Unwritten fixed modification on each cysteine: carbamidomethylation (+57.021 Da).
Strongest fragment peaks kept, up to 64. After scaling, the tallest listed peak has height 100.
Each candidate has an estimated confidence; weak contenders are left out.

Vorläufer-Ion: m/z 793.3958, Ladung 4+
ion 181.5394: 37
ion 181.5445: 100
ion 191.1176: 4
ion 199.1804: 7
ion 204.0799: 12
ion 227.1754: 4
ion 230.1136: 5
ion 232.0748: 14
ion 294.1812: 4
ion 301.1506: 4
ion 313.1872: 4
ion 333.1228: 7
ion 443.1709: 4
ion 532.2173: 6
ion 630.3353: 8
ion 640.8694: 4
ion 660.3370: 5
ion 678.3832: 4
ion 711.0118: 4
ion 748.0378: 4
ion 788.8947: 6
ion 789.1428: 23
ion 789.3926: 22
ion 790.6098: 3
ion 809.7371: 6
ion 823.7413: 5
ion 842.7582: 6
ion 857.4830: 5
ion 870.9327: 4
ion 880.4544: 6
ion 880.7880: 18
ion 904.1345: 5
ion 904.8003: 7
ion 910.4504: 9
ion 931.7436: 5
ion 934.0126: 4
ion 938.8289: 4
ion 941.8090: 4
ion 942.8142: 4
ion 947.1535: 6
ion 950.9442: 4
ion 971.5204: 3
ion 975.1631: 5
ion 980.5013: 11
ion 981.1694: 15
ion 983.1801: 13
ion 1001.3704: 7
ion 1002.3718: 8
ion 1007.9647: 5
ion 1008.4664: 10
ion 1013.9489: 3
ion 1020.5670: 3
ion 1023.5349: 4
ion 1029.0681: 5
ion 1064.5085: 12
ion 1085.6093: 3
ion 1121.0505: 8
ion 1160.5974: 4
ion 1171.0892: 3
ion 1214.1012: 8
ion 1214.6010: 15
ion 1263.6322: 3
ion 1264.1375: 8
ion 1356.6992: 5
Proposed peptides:
1) CATQAIVSVLLNCTHQDVHLGETLSEFK (very strong, 99%)
Bonds covered: 16 of 27
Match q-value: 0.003
Protein: Ubiquitin carboxyl-terminal hydrolase isozyme L5 (UCHL5, Q9Y5K5)
Residues: 88-115
Cleavage: one end was not made by the enzyme
Fragment ions: 204.0799 [a2], 232.0748 [b2], 294.1812 [y2], 301.1506 [internal ATQ], 313.1872 [internal QAI], 333.1228 [b3], 443.1709 [b4-H2O], 532.2173 [b5], 630.3353 [y11++], 788.8947 [parent-H2O++++], 789.1428 [parent-NH3++++], 789.3926 [parent-NH3++++ 13C], 809.7371 [y21+++], 842.7582 [y22+++], 870.9327 [y15++], 880.4544 [y23+++], 880.7880 [y23+++ 13C], 904.1345 [y24+++], 910.4504 [y8], 950.9442 [y16++], 980.5013 [y26+++], 1007.9647 [y17++], 1008.4664 [y17++ 13C], 1023.5349 [y9], 1064.5085 [y18++], 1121.0505 [y19++], 1160.5974 [y10], 1214.1012 [y21++], 1214.6010 [y21++ 13C], 1263.6322 [y22++], 1264.1375 [y22++ 13C]

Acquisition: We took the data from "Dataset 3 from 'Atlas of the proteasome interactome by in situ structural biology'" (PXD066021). organism=Homo sapiens. Sample conditions: strain: HCT116; material: cells; genotype: RPN11 biotin-TEV tagged knock-in; treatment: in situ SDA UV crosslinking. The proteins had been digested by trypsin. Data were collected on Orbitrap Eclipse.